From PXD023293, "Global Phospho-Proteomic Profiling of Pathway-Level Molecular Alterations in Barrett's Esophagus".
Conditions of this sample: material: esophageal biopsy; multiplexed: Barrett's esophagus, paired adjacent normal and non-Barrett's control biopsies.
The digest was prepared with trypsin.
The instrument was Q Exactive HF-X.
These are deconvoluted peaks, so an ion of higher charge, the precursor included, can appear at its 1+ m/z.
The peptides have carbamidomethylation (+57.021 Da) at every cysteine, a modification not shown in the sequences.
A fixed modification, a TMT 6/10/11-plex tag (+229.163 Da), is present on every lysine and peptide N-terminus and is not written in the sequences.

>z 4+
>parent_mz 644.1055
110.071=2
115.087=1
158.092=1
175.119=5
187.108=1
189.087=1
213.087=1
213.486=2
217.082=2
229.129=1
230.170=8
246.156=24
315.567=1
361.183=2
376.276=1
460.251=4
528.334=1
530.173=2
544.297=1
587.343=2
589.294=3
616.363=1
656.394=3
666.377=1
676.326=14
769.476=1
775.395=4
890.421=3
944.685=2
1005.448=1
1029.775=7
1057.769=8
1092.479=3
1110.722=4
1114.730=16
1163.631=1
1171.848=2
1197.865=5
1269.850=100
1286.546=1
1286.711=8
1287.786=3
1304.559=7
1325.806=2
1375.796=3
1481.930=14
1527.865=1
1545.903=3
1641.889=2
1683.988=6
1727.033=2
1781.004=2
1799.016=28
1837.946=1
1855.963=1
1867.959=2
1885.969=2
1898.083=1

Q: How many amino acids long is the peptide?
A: Number of residues: 17.

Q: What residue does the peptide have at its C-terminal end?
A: Residue: arginine (R).

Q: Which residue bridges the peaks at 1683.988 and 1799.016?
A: The match is aspartate (D): gap 115.028, residue mass 115.027.

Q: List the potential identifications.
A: {"KKIPDPDSDDVSEVDAR": "99%"}

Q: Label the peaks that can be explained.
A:
- 158.09: y1-NH3
- 175.12: y1
- 187.11: internal VS
- 189.09: internal SE-CO
- 213.09: internal PD
- 217.08: internal SE
- 229.13: y2-NH3
- 230.17: intact tag
- 246.16: y2
- 315.57: b2^3+
- 361.18: y3
- 460.25: y4
- 530.17: internal PDSDD
- 589.29: y5
- 676.33: y6
- 775.40: y7
- 890.42: y8
- 944.69: b2
- 1005.45: y9
- 1029.78: a3
- 1057.77: b3
- 1092.48: y10
- 1269.85: b5
- 1286.55: y12-H2O
- 1304.56: y12
- 1481.93: b7
- 1683.99: b9
- 1781.00: b10-H2O
- 1799.02: b10
- 1898.08: b11

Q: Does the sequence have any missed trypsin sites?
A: 2, located after K1 and K2.

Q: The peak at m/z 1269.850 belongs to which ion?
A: The peak at m/z 1269.850 belongs to b5, i.e. the first 5 residues (KKIPD), charge 1+.

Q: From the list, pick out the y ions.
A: y1, y2, y3, y4, y5, y6, y7, y8, y9, y10 and y12.

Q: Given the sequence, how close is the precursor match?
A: Using the theoretical m/z of 644.1061, one obtains an error of -0.9 ppm.